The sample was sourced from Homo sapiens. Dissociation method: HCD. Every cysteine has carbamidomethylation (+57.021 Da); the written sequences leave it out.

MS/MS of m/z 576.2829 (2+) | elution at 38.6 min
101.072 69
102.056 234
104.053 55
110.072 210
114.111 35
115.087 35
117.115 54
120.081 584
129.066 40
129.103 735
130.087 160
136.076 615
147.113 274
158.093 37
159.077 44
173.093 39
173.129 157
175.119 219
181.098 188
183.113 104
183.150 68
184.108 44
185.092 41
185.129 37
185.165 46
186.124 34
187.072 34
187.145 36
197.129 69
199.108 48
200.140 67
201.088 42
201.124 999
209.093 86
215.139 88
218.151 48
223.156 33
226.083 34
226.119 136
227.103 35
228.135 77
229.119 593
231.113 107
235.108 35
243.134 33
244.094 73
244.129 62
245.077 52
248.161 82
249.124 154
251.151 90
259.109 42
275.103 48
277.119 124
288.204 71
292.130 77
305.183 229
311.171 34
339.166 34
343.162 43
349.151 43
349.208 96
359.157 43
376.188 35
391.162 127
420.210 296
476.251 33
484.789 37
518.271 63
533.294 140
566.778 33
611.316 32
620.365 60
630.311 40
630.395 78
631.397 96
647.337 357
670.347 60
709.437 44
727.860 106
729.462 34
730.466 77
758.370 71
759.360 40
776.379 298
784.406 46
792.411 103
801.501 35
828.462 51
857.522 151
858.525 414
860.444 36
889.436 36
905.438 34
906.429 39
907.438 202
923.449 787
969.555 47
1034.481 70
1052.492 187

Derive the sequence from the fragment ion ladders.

For precursor m/z 576.2829 and charge 2+: neutral mass 1150.551 Da.

y series from the C-terminal end, starting value H2O + H+ (19.018):
y1 147.113: +128.095 = K
y2 218.151: +71.038 = A
y3 305.183: +87.032 = S
y4 420.210: +115.027 = D
y5 533.294: +113.084 = L/I
y6 647.337: +114.043 = N
y7 776.379: +129.042 = E
y8 923.449: +147.070 = F
y9 1052.492: +129.043 = E
MH+ - last y ion: 99.07 = V

b fragments, read from the N-terminus, starting with one proton (1.007):
b2 229.119: +228.112 = possibly D + L/I, or E + V, or M + P
b3 376.188: +147.069 = F

The match is the peptide VEFENIDSAK. Its calculated mass is 1150.551 Da. Note that the steps do not separate L from I.

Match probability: 0.99
Fragment matches: 147.11 y1 | 218.15 y2 | 305.18 y3 | 420.21 y4 | 533.29 y5 | 647.34 y6 | 776.38 y7 | 923.45 y8 | 1052.49 y9 | 229.12 b2 | 376.19 b3 | 129.10 y1-H2O | 130.09 y1-NH3 | 200.14 y2-H2O | 630.31 y6-NH3 | 758.37 y7-H2O | 759.36 y7-NH3 | 905.44 y8-H2O | 906.43 y8-NH3 | 1034.48 y9-H2O | 201.12 a2 | 159.08 int(SA) | 226.08 int(EN-H2O) | 228.14 int(NI) | 244.09 int(EN) | 249.12 int(EF-CO) | 259.11 int(EF-H2O) | 277.12 int(EF) | 343.16 int(NID) | 391.16 int(FEN) | 102.06 imm. E | 120.08 imm. F